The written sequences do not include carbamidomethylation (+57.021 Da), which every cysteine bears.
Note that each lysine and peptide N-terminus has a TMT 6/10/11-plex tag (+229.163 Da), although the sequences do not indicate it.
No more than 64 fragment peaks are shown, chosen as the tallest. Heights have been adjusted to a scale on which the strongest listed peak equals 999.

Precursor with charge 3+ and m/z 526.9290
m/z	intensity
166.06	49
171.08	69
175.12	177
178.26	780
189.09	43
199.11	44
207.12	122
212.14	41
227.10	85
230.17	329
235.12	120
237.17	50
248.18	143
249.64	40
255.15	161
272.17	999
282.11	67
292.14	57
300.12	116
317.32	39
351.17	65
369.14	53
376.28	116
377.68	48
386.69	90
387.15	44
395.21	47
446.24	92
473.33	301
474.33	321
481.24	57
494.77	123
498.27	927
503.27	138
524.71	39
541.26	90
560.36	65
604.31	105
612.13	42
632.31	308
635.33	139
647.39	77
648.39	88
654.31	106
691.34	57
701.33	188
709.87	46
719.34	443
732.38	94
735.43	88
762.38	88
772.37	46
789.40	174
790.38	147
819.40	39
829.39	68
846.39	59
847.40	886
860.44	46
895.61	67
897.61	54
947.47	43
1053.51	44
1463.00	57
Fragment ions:
- y1, 175.12
- y2, 272.17
- y4, 498.27
- y4++, 249.64
- y5, 635.33
- y6, 732.38
- y7, 789.40
- y7++, 395.21
- y8, 860.44
- y9, 947.47
- b2, 446.24
- b3, 503.27
- b4, 632.31
- b5, 719.34
- b6, 790.38
- b7, 847.40
- b9++, 541.26
- b11++, 654.31
- y2-NH3, 255.15
- y4-NH3, 481.24
- y7-NH3++, 386.69
- b5-H2O, 701.33
- b6-H2O, 772.37
- b7-H2O, 829.39
- a4, 604.31
- a5, 691.34
- a6, 762.38
- a7, 819.40
- int. PE-CO, 199.11
- int. PH-CO, 207.12
- int. PE, 227.10
- int. PH, 235.12
- int. GPH, 292.14
- cleaved tag, 230.17
Assignment: SEGESAGPHPEPR
Estimated probability: 99%
Modified residues: only the fixed ones | Formula: C63[13C]4H104N19[15N]O24 | Calculated mass: 1577.7637 Da | Precursor mass error: +0.9 ppm | Share of listed intensity explained: 67% | Bond coverage: 10 of 12 | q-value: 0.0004 | Precursor neutral mass: 1577.765 Da

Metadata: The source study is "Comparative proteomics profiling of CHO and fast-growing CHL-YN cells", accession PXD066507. The analysed material came from Cricetulus griseus. Conditions of this sample: tmt channels: CHO-K1-IgG cells, CHL-YN-IgG cells, lung tissue (triplicates); fraction: 23. Protein digestion was performed with trypsin. Mass spectrometer: Orbitrap Fusion Lumos. Fragmentation method: HCD.